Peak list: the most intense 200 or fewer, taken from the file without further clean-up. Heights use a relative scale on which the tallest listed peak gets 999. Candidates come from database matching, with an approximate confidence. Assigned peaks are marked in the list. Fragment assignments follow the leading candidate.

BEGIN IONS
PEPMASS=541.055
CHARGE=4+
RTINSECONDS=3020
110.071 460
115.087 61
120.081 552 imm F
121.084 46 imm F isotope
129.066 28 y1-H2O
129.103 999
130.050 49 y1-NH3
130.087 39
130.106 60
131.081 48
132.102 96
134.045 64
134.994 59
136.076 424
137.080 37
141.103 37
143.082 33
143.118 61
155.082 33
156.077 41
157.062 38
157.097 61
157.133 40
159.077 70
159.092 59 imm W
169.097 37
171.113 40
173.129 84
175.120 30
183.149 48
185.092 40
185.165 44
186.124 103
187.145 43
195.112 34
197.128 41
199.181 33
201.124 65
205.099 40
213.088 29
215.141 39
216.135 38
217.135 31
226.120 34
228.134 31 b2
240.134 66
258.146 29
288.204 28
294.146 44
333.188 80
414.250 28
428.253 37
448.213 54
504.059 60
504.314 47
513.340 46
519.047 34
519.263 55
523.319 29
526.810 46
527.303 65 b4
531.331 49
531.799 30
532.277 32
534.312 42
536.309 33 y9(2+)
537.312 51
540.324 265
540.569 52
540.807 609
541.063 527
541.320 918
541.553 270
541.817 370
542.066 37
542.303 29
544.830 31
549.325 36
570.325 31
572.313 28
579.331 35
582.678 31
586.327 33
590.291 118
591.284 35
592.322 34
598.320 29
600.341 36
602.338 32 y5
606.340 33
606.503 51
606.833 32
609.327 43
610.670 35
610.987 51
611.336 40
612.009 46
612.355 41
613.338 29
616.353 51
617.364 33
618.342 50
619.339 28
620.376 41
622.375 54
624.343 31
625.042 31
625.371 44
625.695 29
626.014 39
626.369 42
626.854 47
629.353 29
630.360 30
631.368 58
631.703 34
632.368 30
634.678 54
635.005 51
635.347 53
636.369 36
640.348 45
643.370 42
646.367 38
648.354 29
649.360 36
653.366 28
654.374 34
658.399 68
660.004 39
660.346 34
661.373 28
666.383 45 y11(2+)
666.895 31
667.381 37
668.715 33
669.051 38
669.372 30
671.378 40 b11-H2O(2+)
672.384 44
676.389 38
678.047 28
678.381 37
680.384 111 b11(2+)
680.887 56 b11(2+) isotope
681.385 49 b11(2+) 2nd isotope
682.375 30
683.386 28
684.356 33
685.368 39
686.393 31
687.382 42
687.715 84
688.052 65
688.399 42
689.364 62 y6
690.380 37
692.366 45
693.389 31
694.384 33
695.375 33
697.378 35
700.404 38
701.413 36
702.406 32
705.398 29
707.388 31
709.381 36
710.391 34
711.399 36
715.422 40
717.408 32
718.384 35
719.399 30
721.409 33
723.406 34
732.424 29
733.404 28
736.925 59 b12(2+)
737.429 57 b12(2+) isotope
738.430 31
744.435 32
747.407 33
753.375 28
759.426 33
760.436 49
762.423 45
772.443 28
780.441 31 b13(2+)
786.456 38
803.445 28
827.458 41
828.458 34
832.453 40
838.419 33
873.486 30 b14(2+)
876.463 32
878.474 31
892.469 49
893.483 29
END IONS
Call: LNIWGVM[Oxidation]LFIRLSWIVGQ - about even, 40%
Observed mass: 2160.191 Da

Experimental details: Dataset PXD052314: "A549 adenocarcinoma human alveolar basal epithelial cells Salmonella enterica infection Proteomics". Species in the dataset: Escherichia coli and Homo sapiens. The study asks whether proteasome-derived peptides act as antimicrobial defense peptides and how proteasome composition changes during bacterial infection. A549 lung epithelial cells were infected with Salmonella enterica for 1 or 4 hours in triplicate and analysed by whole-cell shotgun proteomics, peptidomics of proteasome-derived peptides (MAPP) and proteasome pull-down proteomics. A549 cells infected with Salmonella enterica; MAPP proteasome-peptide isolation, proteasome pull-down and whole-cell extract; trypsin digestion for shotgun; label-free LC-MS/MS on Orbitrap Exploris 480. The sample: strain: A549; material: cells. The experiment did not involve protease digestion of the sample. Instrument and fragmentation method: Orbitrap Exploris 480, HCD.